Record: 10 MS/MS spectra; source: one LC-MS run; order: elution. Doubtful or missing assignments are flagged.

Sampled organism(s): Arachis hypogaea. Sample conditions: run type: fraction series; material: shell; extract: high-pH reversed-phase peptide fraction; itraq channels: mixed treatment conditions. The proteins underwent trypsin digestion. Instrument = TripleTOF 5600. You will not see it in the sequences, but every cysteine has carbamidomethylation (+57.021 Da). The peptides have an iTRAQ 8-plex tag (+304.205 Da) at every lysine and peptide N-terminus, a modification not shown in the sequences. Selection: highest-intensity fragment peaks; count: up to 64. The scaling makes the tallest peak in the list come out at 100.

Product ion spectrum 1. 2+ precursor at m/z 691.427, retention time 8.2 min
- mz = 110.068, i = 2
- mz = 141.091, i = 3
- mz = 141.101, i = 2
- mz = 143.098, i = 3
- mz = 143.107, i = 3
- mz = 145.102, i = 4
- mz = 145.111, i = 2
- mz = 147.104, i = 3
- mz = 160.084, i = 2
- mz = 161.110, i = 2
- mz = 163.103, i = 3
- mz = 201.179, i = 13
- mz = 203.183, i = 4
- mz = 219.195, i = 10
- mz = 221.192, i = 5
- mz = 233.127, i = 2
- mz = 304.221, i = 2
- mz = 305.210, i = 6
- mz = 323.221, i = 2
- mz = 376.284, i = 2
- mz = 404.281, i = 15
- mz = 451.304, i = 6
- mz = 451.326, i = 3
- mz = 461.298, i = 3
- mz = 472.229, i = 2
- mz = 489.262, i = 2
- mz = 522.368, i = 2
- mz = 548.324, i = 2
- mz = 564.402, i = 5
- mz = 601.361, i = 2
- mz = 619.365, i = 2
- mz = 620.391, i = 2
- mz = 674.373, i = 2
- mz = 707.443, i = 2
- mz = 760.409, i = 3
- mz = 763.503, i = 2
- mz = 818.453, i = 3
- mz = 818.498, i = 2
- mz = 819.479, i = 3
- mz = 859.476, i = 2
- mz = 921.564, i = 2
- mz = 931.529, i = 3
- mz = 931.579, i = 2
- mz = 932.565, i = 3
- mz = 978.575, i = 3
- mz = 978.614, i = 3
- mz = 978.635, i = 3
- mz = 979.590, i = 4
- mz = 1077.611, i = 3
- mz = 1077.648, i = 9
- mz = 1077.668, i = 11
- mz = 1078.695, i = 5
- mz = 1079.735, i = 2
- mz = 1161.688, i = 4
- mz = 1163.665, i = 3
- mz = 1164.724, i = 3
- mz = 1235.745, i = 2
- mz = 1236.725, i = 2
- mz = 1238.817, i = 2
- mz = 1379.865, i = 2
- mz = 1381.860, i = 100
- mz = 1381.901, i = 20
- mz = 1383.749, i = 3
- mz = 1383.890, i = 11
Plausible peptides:
1. VGSAAQLK | 55%
2. VGSAAQIK | 35%
Ion assignments under the best match:
451.326  y1
564.402  y2
763.503  y4
921.564  y6
978.575  y7
404.281  b1
461.298  b2
548.324  b3
619.365  b4
818.453  b6
931.529  b7
601.361  b4-H2O
376.284  a1
1381.860  prec
305.210  cleaved tag

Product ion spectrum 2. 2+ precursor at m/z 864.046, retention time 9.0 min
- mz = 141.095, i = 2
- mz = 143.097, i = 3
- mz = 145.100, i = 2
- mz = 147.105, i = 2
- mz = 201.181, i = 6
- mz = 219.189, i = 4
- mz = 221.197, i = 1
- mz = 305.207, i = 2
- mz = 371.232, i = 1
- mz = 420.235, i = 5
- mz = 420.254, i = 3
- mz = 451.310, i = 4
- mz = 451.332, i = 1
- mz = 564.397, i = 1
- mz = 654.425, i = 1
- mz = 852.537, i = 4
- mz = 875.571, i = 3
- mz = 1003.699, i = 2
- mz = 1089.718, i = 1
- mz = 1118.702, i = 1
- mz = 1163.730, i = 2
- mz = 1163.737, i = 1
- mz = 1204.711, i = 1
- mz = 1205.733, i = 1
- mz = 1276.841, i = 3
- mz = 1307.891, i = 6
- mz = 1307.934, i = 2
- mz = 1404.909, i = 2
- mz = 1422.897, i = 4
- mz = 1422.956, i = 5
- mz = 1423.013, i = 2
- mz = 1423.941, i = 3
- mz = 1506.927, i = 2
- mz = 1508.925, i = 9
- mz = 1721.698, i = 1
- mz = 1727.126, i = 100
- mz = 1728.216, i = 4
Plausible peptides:
1. DKPTLIK | 85%
Explained intensity: 13%
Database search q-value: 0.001
Ion assignments:
451.310  y1
564.397  y2
875.571  y5
1307.891  y6
420.235  b1
852.537  b2
1163.730  b5

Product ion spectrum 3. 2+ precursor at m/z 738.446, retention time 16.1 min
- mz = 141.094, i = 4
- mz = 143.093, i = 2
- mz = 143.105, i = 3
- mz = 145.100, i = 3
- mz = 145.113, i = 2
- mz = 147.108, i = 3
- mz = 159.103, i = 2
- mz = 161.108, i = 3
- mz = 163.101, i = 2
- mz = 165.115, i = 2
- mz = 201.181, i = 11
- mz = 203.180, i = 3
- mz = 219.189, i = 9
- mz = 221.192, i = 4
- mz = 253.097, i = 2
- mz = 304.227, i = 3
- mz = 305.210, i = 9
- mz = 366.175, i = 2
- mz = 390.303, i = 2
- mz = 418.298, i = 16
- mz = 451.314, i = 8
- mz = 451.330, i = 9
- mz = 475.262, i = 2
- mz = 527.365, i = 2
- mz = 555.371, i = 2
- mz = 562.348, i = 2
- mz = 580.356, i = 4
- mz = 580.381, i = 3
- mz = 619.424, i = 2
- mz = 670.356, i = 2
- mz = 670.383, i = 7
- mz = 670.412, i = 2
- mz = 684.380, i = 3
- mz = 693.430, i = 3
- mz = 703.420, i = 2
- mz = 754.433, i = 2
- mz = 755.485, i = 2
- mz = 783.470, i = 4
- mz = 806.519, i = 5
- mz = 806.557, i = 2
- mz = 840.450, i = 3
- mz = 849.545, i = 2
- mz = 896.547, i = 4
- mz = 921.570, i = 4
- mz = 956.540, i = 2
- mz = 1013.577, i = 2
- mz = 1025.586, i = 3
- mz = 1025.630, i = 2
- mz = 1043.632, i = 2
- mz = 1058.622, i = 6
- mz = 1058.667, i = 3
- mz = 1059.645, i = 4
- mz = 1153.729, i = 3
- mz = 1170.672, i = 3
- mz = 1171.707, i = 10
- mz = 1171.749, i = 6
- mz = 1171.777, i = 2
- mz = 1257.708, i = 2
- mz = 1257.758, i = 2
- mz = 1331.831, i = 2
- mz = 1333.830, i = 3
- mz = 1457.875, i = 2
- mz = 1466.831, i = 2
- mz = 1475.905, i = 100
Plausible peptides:
1. IHDLIEK | 99%
Explained intensity: 55%
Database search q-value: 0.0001
Ion assignments:
451.314  y1
580.356  y2
806.519  y4
921.570  y5
1058.622  y6
418.298  b1
670.383  b3
783.470  b4
896.547  b5
1025.586  b6
562.348  y2-H2O
390.303  a1
527.365  a2
1475.905  prec
366.175  int HDL
305.210  cleaved tag

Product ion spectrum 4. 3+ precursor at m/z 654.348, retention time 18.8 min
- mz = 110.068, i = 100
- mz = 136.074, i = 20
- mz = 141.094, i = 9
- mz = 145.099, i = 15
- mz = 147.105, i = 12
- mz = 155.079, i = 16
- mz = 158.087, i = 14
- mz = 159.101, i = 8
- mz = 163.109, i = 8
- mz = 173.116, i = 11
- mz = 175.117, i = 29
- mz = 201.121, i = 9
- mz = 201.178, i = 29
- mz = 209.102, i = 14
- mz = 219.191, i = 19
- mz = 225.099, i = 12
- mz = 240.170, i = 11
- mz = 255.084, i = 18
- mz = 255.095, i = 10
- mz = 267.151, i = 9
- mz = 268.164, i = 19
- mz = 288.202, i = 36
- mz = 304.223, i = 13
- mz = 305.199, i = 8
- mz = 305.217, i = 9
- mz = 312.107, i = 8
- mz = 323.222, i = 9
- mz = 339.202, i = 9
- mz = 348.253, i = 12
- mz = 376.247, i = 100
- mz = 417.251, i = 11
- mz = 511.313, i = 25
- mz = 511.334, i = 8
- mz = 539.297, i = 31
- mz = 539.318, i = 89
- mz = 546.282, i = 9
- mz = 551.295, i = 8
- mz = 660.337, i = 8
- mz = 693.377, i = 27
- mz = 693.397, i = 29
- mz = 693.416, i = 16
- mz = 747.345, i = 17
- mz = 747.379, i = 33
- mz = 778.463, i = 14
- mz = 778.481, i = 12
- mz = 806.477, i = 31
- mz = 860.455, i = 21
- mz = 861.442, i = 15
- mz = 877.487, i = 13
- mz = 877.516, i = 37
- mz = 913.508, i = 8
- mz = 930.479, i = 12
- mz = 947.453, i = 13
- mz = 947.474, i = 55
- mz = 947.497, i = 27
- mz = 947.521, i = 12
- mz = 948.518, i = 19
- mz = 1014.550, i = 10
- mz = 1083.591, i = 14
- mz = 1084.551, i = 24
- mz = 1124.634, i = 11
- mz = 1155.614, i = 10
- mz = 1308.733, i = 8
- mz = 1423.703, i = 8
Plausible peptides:
1. AYPGLAHSISNEELR | 99%
Explained intensity: 57%
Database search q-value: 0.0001
Ion assignments:
175.117  y1
288.202  y2
417.251  y3
546.282  y4
660.337  y5
747.379  y6
860.455  y7
947.474  y8
1084.551  y9
376.247  b1
539.318  b2
693.397  b4
806.477  b5
877.516  b6
1014.550  b7
551.295  b8^2+
1083.591  b8-H2O
348.253  a1
511.313  a2
778.481  a5
225.099  int HS
110.068  immonium H
136.074  immonium Y
305.217  cleaved tag

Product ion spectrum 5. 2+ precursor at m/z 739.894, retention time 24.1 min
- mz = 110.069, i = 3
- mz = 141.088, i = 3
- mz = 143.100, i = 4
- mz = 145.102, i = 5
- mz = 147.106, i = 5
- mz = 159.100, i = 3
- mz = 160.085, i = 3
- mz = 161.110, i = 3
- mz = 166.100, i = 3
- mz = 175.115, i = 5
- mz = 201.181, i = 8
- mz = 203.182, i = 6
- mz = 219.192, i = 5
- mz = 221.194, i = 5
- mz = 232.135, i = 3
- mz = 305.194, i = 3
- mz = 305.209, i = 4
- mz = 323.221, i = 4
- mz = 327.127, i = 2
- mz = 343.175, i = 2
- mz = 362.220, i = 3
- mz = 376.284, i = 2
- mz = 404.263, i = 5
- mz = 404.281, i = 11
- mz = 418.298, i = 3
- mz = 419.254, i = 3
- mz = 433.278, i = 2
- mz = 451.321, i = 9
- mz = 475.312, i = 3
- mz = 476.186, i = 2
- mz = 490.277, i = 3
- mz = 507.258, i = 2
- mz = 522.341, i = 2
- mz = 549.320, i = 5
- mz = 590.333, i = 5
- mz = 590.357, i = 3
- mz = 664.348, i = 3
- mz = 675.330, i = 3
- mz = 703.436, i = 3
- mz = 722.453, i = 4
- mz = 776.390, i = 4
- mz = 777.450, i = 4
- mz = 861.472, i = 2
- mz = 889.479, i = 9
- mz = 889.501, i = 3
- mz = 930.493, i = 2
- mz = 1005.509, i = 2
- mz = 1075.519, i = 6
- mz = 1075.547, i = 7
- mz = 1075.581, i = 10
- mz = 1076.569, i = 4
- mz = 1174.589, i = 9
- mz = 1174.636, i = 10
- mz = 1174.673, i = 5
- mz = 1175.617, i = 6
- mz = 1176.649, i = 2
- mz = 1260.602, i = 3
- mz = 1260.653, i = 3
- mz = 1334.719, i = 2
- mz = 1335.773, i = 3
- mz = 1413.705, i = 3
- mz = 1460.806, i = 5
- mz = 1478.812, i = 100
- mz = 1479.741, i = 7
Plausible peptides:
1. VADLTGLSGEGR | 90%
Explained intensity: 40%
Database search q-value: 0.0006
Ion assignments:
675.330  y7
776.390  y8
889.479  y9
1075.547  y11
404.281  b1
475.312  b2
590.357  b3
703.436  b4
343.175  y3-H2O
376.284  a1
1478.812  prec

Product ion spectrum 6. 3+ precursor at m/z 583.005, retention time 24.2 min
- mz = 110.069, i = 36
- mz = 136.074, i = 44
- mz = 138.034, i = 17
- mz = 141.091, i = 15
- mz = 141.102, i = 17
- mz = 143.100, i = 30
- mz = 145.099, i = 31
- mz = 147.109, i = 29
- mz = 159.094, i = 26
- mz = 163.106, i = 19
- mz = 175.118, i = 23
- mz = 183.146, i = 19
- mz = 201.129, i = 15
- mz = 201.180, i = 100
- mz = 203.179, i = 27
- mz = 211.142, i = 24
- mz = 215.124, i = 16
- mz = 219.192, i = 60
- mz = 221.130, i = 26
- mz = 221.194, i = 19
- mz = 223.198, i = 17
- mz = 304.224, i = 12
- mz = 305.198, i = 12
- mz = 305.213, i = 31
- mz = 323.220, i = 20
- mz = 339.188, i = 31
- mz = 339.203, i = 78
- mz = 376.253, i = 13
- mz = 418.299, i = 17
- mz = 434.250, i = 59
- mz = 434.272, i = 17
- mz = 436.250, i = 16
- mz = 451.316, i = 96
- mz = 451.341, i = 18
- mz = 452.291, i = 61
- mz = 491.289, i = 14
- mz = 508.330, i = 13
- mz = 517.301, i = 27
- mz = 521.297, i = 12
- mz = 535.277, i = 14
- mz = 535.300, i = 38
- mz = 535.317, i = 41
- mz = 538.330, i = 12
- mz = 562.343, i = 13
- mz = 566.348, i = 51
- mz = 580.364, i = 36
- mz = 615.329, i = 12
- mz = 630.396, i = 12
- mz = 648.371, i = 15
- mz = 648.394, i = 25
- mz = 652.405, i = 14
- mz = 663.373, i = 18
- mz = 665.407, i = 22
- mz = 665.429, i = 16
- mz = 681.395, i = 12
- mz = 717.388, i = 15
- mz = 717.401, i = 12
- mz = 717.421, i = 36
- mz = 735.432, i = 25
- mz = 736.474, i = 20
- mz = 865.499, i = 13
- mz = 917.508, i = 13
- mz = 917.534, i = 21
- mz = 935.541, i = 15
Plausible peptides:
1. ETISVTFVDK | 99%
Explained intensity: 26%
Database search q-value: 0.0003
Ion assignments:
451.316  y1
566.348  y2
665.407  y3
434.250  b1
535.300  b2
648.394  b3
735.432  b4
935.541  b6
648.371  y9-H2O^2+
517.301  b2-H2O
717.401  b4-H2O
917.534  b6-H2O
305.213  cleaved tag

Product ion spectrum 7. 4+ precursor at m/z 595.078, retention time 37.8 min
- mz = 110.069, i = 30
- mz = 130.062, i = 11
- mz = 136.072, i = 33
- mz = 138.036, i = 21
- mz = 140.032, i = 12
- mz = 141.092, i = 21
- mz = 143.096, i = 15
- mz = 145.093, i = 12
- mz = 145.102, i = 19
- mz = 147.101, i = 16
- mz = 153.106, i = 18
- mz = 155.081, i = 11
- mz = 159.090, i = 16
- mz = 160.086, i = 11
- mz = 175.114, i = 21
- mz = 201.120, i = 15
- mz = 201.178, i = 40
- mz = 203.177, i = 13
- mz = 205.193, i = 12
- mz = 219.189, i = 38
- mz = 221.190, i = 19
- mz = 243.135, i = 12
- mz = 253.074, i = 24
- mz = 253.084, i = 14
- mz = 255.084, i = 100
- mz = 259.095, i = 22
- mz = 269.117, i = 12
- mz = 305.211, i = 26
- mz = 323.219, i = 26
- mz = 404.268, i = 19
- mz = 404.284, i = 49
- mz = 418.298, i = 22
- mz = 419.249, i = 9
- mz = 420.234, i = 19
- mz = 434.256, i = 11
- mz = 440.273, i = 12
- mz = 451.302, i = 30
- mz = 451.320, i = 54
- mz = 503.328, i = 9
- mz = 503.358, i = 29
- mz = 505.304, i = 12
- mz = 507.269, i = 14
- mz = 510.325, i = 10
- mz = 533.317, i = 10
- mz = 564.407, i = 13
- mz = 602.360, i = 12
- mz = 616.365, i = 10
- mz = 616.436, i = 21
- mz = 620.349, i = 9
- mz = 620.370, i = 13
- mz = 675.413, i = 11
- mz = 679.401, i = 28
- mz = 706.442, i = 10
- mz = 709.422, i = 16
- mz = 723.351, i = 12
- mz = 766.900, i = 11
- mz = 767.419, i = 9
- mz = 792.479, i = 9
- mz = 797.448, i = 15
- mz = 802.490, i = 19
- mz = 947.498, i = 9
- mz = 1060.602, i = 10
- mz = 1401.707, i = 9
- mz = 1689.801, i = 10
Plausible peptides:
1. VVIADIQDDLGHSVCK | 90%
Explained intensity: 19%
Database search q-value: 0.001
Source protein: Secoisolariciresinol dehydrogenase (Ahy_A08g040601, A0A445BZQ3)
Residues: 43-58
Ion assignments:
451.320  y1
797.448  y4
404.284  b1
503.358  b2
616.436  b3
802.490  b5
723.351  y10-NH3^2+
110.069  immonium H

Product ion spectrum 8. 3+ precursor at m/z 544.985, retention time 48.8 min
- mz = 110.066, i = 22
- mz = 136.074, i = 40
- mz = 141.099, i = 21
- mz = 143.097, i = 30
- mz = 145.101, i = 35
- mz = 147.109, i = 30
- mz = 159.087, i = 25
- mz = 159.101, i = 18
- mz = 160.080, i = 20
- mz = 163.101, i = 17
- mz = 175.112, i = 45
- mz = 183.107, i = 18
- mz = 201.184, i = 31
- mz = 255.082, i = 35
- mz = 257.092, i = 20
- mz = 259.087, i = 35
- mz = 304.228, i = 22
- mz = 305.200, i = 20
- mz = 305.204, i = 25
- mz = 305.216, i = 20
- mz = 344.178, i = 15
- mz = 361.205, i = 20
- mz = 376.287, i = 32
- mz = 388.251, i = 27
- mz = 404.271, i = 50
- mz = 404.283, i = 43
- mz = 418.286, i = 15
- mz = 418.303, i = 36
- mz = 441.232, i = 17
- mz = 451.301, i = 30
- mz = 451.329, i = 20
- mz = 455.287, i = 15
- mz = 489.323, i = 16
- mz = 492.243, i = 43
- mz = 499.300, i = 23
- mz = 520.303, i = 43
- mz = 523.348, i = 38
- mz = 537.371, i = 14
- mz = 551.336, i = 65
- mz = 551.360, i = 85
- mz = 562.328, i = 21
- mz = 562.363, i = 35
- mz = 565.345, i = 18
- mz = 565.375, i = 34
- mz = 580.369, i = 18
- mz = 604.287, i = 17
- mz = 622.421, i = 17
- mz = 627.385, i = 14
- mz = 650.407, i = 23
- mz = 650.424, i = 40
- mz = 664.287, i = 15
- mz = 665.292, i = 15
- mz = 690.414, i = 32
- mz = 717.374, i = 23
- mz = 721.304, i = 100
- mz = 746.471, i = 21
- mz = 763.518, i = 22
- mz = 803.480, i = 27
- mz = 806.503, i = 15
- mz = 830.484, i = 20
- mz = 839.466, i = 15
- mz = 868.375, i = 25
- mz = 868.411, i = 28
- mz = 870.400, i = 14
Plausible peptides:
1. TNLGLLLNEWR | 90%
Explained intensity: 11%
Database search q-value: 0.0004
Ion assignments:
361.205  y2
604.287  y4
717.374  y5
520.303  b2
690.414  b4
803.480  b5
344.178  y2-NH3
305.216  cleaved tag

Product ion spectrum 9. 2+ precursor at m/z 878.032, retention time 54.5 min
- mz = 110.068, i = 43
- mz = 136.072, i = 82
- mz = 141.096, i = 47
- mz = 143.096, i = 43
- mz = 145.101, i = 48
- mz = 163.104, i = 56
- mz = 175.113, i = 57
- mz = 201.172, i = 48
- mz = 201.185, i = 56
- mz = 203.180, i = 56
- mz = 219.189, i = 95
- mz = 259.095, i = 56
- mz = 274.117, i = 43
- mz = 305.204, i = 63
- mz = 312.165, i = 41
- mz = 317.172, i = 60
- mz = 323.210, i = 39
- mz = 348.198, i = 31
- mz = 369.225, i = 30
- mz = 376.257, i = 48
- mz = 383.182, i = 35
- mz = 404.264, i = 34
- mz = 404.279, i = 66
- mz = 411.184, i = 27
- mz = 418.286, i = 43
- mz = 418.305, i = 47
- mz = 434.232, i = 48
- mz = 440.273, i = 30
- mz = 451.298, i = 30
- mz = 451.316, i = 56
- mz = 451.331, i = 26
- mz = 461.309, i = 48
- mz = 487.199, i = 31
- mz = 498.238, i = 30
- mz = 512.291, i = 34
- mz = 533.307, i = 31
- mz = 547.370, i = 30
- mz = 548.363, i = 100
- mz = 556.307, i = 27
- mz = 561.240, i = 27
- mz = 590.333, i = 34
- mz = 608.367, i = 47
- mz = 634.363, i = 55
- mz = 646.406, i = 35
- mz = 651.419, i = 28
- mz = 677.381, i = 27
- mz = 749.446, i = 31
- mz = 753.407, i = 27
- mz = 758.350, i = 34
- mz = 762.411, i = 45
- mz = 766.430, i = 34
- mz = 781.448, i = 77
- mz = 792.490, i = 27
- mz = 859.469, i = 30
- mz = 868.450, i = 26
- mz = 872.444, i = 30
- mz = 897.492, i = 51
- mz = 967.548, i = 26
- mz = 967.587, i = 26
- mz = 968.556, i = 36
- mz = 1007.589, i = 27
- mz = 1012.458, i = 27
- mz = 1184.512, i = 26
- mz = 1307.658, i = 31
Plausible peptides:
1. ISEFILSLPK | 75%
Ion assignments:
451.316  y1
548.363  y2
418.286  b1
634.363  b3
781.448  b4
1007.589  b6

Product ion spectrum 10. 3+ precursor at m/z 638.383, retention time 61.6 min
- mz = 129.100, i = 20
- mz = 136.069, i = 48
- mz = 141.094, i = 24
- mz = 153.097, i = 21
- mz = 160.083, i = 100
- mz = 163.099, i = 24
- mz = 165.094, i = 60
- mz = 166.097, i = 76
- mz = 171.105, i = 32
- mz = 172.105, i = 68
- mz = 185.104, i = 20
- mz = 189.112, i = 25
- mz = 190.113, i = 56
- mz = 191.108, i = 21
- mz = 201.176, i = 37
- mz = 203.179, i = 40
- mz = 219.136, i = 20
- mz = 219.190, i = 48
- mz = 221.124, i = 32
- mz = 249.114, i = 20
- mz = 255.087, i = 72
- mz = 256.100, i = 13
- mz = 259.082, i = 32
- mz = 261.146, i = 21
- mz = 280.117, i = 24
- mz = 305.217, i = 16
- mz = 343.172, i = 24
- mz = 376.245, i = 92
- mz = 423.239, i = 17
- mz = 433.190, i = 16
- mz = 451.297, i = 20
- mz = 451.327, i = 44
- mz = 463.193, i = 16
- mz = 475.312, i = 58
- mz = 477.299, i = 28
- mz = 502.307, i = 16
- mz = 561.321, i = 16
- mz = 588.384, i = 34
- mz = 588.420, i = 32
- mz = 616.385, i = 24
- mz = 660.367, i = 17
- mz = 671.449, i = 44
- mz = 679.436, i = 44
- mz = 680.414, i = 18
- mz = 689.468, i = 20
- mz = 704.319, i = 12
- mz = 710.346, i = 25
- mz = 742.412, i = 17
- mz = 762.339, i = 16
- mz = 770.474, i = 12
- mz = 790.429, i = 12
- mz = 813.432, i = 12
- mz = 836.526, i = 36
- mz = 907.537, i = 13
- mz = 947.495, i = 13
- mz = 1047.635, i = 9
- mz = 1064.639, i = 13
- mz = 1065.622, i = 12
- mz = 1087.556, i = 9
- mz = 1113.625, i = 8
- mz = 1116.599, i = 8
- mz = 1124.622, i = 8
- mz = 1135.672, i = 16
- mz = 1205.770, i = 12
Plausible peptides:
1. AVITFLDAVLDK | 99%
Explained intensity: 17%
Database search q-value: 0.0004
Source protein: RNA cytidine acetyltransferase (Ahy_A03g011984, A0A445DS91)
Residues: 262-273
Ion assignments:
451.327  y1
679.436  y3
376.245  b1
836.526  b5
1064.639  b7
1135.672  b8
671.449  b4-H2O
305.217  cleaved tag